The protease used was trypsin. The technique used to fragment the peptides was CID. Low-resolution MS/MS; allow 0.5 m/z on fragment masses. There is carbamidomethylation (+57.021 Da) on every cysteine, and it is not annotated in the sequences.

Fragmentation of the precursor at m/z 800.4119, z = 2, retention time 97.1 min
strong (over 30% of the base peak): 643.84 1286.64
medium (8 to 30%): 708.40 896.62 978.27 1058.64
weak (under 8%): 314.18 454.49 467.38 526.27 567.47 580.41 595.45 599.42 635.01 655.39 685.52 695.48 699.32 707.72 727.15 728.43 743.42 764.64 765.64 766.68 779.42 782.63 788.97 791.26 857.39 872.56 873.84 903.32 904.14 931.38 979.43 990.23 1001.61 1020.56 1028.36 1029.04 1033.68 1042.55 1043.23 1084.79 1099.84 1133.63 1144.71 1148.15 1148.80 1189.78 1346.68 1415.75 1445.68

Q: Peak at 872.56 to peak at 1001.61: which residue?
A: Here the gap is 129.05, a match for glutamate (E) with its residue mass of 129.04.

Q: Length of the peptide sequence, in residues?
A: Peptide length = 14 residues.

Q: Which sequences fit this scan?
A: ALEPMGEEYLNVVK(+8)
Estimated confidence: 99%
Next best: none

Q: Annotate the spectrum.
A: y4 467.38, y6 +YL 743.42, y7 +E 872.56, y8 +E 1001.61, y9 +G 1058.64, y11 +PM 1286.64, y11 2+ 643.84, y12 2+ +E 708.40, b3 +ALE 314.18, b6 +PMG 599.42, b10 1133.63, b13 +NVV 1445.68